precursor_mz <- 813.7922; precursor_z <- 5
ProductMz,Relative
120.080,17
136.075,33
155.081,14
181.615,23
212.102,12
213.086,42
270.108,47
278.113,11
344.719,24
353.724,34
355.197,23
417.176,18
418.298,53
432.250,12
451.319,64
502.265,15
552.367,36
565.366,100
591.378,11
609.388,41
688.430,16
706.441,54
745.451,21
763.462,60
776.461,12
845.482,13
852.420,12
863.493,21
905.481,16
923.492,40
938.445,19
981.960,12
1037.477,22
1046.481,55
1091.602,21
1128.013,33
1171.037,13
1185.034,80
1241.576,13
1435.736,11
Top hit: (+304.21)-LFPNSLDQTDMHGDSEYNIMFGPDIC(+57.02)GPGTK(+304.21), probability 0.99
Chemical formula: C165[13C]14H272N40[15N]4O57S3
Calculated mass: 4063.9251 Da
Precursor error: -0.1 ppm
Intensity explained: 93%
Backbone bonds with an ion: 19 of 30
Taxon: Homo sapiens
Peak labels: 565.366 is b2, 1185.034 is b18++, 451.319 is y1, 763.462 is y5, 1046.481 is b16++, 706.441 is y4, 418.298 is b1, 270.108 is int. GPD, 213.086 is int. PD, 609.388 is y3, 923.492 is y6, 552.367 is y2, 353.724 is y4++, 136.075 is Imm-Y, 1128.013 is b17++, 344.719 is y4-H2O++, 1037.477 is b16-H2O++, 863.493 is b5, 745.451 is y5-H2O, 1091.602 is b7, 938.445 is b14++, 417.176 is int. FGPD, 120.080 is Imm-F, 688.430 is y4-H2O, 905.481 is y6-H2O, 155.081 is int. GP, 1241.576 is b19++, 845.482 is b5-H2O, 212.102 is int. PN, 776.461 is b4, 981.960 is b15++, 852.420 is b12++, 1435.736 is b10, 278.113 is int. YN, 591.378 is y3-H2O

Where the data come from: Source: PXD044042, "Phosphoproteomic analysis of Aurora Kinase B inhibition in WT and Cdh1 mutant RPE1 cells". Species sampled: Homo sapiens. Sample conditions: strain: RPE1; material: cells; tmt mix: wild type and Cdh1 mutant, barasertib and untreated. Protease used: trypsin. Acquired on Orbitrap Eclipse with HCD.